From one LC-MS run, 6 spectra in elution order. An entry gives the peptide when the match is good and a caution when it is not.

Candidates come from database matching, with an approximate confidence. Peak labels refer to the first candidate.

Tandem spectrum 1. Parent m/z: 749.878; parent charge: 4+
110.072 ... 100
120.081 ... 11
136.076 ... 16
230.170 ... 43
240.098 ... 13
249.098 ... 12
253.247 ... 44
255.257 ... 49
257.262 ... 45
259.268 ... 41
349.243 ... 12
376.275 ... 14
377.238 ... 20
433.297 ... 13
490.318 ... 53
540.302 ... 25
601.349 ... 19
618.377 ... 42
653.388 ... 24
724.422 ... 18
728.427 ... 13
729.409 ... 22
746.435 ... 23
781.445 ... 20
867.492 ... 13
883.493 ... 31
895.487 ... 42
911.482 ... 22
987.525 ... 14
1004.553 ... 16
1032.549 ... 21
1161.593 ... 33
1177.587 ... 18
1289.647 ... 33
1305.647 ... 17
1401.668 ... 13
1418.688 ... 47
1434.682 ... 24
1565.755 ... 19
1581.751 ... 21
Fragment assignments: nothing assigned
ID: no reliable match
Measured neutral mass: 2995.483 Da

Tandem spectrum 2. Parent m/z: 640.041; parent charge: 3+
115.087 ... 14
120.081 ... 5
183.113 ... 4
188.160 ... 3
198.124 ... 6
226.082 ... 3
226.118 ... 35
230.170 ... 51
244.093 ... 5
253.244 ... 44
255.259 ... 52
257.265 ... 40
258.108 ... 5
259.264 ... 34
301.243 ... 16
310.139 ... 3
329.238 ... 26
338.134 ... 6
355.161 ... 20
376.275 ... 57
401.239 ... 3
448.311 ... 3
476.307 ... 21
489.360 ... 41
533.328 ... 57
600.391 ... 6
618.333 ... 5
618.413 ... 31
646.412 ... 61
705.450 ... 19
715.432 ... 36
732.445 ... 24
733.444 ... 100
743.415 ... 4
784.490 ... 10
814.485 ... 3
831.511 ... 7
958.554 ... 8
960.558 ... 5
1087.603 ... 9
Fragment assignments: y1 (376.275) | y2 (489.360) | y4 (732.445) | y5 (831.511) | y6 (960.558) | b1 (329.238) | b2 (476.307) | b3 (533.328) | b4 (646.412) | b5 (733.444) | b7 (958.554) | b8 (1087.603) | y3-H2O (600.391) | y5-NH3 (814.485) | b5-H2O (715.432) | a1 (301.243) | a2 (448.311) | a5 (705.450) | PQ-CO internal (198.124) | NE-H2O internal (226.082) | PQ internal (226.118) | NE internal (244.093) | QE internal (258.108) | PQE internal (355.161) | imm(F) (120.081) | intact tag (230.170)
ID: (+229.16)-VFGLSPQEVNELK(+229.16)
Confidence: confident, 99%
Alternatives: nothing close
Share of listed intensity explained: 71%
Protein match: Cupin type-1 domain-containing protein (KIW84_032049, A0A9D4XTC5)
Measured neutral mass: 1917.101 Da

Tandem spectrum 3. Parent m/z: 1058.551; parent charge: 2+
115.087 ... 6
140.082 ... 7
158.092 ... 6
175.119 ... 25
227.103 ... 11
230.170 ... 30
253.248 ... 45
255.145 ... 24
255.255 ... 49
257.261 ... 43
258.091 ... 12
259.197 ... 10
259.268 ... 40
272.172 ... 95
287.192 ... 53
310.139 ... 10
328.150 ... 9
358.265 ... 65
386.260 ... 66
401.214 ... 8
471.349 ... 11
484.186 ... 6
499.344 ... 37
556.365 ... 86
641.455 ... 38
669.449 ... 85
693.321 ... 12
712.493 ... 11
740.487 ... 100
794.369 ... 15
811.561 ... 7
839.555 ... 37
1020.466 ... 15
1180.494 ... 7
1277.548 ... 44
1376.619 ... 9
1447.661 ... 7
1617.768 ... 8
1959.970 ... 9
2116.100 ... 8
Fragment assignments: y1 (175.119) | y2 (272.172) | y3 (401.214) | y5 (693.321) | y6 (794.369) | y8 (1020.466) | y10 (1180.494) | y11 (1277.548) | y12 (1376.619) | y13 (1447.661) | y15 (1617.768) | b1 (287.192) | b2 (386.260) | b3 (499.344) | b4 (556.365) | b5 (669.449) | b6 (740.487) | b7 (839.555) | y1-NH3 (158.092) | y2-NH3 (255.145) | a1 (259.197) | a2 (358.265) | a3 (471.349) | a5 (641.455) | a6 (712.493) | a7 (811.561) | precursor (2116.100) | PE internal (227.103) | PGC internal (258.091) | PET-H2O internal (310.139) | PET internal (328.150) | PGCPE internal (484.186) | intact tag (230.170)
ID: [+229.1629]-GVLGLAVPGCPETYEEPR
Confidence: probable, 90%
Alternatives: nothing close
Measured neutral mass: 2115.087 Da

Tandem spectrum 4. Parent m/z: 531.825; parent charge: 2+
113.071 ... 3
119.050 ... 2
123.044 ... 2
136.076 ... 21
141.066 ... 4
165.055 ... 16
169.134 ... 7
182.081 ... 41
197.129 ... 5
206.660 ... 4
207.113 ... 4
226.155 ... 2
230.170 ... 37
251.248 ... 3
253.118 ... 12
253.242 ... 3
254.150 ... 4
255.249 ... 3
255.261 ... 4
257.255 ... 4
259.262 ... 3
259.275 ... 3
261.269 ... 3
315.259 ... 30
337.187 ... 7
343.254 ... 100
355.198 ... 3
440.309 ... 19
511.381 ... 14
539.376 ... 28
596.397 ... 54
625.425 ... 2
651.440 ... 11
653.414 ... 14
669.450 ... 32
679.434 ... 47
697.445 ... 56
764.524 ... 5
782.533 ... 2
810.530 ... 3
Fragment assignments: y1 (182.081) | y2 (253.118) | b1 (343.254) | b2 (440.309) | b3 (539.376) | b4 (596.397) | b5 (697.445) | b6 (810.530) | b5-H2O (679.434) | a1 (315.259) | a3 (511.381) | a5 (669.450) | a6 (782.533) | PV-CO internal (169.134) | PV internal (197.129) | PVG internal (254.150) | PVGT internal (355.198) | imm(Y) (136.076) | intact tag (230.170)
ID: (+229.16)-LPVGTIAY
Confidence: confident, 99%
Alternatives: nothing close
Share of listed intensity explained: 84%
Protein match: Cupin type-1 domain-containing protein (KIW84_056028, A0A9D4X1R0)
Measured neutral mass: 1061.635 Da

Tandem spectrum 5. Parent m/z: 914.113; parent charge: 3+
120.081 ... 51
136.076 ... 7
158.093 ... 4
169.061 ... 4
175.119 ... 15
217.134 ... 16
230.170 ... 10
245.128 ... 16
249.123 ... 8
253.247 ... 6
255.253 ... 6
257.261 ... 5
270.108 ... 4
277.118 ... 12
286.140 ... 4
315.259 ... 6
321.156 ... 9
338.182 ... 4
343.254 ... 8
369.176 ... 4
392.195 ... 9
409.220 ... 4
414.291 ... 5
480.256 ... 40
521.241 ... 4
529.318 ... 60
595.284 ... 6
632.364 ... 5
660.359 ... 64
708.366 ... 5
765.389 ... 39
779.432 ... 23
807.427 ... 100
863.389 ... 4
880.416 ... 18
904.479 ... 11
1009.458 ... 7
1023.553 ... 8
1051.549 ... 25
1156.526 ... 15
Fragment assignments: y1 (175.119) | y2 (338.182) | y3 (409.220) | y4 (480.256) | y5 (595.284) | y6 (708.366) | y7 (765.389) | y8 (880.416) | y9 (1009.458) | y10 (1156.526) | b1 (343.254) | b2 (414.291) | b3 (529.318) | b4 (660.359) | b5 (807.427) | b6 (904.479) | b7 (1051.549) | y1-NH3 (158.093) | y2-NH3 (321.156) | y3-NH3 (392.195) | y8-NH3 (863.389) | a1 (315.259) | a4 (632.364) | a5 (779.432) | a7 (1023.553) | FP-CO internal (217.134) | FP internal (245.128) | FE-CO internal (249.123) | FE internal (277.118) | N(+0.98)GI internal (286.140) | PFFE internal (521.241) | imm(F) (120.081) | imm(Y) (136.076) | intact tag (230.170)
ID: (+229.16)-IADMFPFFEGTVFEN(+0.98)GIDAAYR
Confidence: confident, 99%
Alternatives: nothing close
Share of listed intensity explained: 96%
Measured neutral mass: 2739.317 Da

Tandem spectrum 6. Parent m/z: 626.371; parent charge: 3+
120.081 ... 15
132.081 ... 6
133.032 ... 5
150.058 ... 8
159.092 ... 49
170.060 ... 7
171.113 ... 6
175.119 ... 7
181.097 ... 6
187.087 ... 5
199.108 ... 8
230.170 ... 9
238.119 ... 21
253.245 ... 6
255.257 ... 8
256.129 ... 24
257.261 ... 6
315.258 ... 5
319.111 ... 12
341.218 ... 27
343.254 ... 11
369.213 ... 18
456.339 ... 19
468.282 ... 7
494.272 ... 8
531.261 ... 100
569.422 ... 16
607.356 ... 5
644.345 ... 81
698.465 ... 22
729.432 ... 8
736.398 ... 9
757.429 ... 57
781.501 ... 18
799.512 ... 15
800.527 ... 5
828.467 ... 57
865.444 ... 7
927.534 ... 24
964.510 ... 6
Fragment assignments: y1 (175.119) | y4 (494.272) | y5 (607.356) | y6 (736.398) | y7 (865.444) | y8 (964.510) | b1 (343.254) | b2 (456.339) | b3 (569.422) | b4 (698.465) | b5 (799.512) | b5-H2O (781.501) | a1 (315.258) | imm(F) (120.081) | intact tag (230.170)
ID: (+229.16)-ILLETIVEEIATFR at M+1
Confidence: confident, 99%
Alternatives: nothing close
Share of listed intensity explained: 24%
Protein match: Insulin-degrading enzyme-like 1 (KIW84_032490, A0A9D4XV03)
Measured neutral mass: 1876.091 Da (M+1 peak)

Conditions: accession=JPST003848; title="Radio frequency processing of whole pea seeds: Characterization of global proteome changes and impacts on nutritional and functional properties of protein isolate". The sample comes from Lathyrus oleraceus subsp. oleraceus. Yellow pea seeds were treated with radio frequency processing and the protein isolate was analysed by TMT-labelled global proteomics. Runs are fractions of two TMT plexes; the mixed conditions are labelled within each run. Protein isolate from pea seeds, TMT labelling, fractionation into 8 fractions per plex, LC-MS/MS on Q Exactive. The digest was prepared with trypsin. These spectra were measured on Q Exactive.